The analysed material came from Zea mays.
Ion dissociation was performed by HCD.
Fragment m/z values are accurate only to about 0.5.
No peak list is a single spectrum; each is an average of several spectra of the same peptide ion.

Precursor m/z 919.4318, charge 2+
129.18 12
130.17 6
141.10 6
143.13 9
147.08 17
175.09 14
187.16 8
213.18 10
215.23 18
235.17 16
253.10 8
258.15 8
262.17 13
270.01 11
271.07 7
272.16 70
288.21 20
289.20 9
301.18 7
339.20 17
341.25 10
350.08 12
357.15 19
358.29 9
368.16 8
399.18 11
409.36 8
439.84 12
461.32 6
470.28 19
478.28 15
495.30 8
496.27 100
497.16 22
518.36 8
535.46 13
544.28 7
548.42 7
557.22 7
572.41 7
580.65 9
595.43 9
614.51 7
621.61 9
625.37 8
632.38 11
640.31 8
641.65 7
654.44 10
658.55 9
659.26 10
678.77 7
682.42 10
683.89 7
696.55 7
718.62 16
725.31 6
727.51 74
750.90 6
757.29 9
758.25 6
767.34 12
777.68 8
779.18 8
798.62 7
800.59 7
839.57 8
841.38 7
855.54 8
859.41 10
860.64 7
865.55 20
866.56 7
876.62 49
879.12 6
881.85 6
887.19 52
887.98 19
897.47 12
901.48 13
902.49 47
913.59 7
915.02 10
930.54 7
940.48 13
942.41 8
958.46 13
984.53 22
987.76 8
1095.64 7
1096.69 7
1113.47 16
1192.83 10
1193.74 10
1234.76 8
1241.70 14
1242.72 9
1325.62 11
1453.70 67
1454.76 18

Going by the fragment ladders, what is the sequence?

The precursor is at m/z 919.4318, its charge is 2+, and its neutral mass is 1836.849 Da.

The y series goes from the C-terminus, and its starting value is water plus a proton (19.018):
y1 147.08: +128.06 = K/Q
y2 262.17: +115.09 = D
y3 399.18: +137.01 = H
y4 496.27: +97.09 = P
y5 595.43: +99.16 = V
y6 682.42: +86.99 = S
y8 897.47: +215.05 = a mass that would fit K/Q + S, or N + T
y9 984.53: +87.06 = S
y10 1113.47: +128.94 = E
y ion 1241.70: +128.23 = a mass that would fit K/Q, or A + G
y ion 1453.70: +212.00 = a mass that would fit D + P, or L/I + V
Between the last y ion and the whole peptide (MH+): 384.16 = a stretch that the mass alone does not identify

In the b series, reading runs from the N-terminus and begins at a proton (1.007):
b2 215.23: +214.22 = a mass that would fit D + V, or L/I + T
b3 272.16: +56.93 = G
b ion 654.44: +382.28 = a stretch that the mass alone does not identify
b ion 725.31: +70.87 = A

Given the precursor mass, the b ion at 272.16 and the y ion at 1453.70 break bonds that are 113.00 apart: L/I
Given the precursor mass, the b ion at 654.44 and the y ion at 1241.70 break bonds that are 57.28 apart: G

What the steps support is [gap 214.22]GL[gap 212.00]GAES[gap 215.05]SVPHD(K/Q); they leave the rest open. Mass does not tell L from I, so L stands for either.

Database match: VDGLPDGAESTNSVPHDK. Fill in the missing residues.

VD weighs 214.095, for the gap of 214.22.
PD weighs 212.080, for the gap of 212.00.
TN weighs 215.091, for the gap of 215.05.
The peptide's calculated mass is 1836.849 Da.

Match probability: 99%
Assigned peaks:
129.18 → y1-H2O+
147.08 → y1+
187.16 → a2+
215.23 → b2+
262.17 → y2+
272.16 → b3+
357.15 → a4+
399.18 → y3+
478.28 → y4-H2O+
496.27 → y4+
497.16 → y4+ M+1
557.22 → y10++
595.43 → y5+
621.61 → y12++
654.44 → b7+
678.77 → y13++
682.42 → y6+
725.31 → b8+
727.51 → y14++
897.47 → y8+
984.53 → y9+
1095.64 → y10-H2O+
1113.47 → y10+
1241.70 → y12+
1242.72 → y12+ M+1
1325.62 → b14-NH3+
1453.70 → y14+
1454.76 → y14+ M+1